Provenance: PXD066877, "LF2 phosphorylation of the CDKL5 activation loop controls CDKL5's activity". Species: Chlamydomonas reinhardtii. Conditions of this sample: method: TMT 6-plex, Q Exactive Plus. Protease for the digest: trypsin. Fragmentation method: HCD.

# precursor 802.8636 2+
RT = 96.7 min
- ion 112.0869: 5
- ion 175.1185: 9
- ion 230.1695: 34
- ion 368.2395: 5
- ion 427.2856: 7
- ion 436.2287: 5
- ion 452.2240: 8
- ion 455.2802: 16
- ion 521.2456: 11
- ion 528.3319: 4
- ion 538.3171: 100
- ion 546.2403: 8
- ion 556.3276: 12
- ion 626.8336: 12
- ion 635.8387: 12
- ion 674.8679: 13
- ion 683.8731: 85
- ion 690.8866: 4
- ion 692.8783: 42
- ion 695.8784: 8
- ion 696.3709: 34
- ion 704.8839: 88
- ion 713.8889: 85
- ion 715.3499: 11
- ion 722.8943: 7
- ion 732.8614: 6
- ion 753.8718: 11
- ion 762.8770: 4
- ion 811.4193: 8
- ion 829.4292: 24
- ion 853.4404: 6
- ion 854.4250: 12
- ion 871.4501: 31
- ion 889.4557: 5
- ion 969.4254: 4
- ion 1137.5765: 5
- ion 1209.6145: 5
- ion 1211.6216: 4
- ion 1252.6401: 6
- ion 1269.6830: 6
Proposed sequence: [+229.1629]-PQT[+79.9663]PPRS[+79.9663]GGYR
Chance of being right: 99%
Competing matches: none found
Modified residues: a TMT 6/10/11-plex tag on the N-terminus, phosphorylation on T3 and phosphorylation on S7
Calculated monoisotopic mass: 1603.7112 Da
Mass error: +0.9 ppm
Bonds covered: 4 of 10
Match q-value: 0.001
Organism: Chlamydomonas reinhardtii
Order taken from the database: P1-Q2, P4-S7, G8-Y10
Identified fragments:
mz,ion
538.3171,b3-H3PO4
230.1695,cleaved tag
871.4501,y8-H3PO4
455.2802,b2
715.3499,b4-H2O
753.8718,precursor-H3PO4(2+)
521.2456,y5-H3PO4
175.1185,y1
452.2240,y4
427.2856,a2
112.0869,Imm-R-NH3
436.2287,y8-H3PO4(2+)
969.4254,y8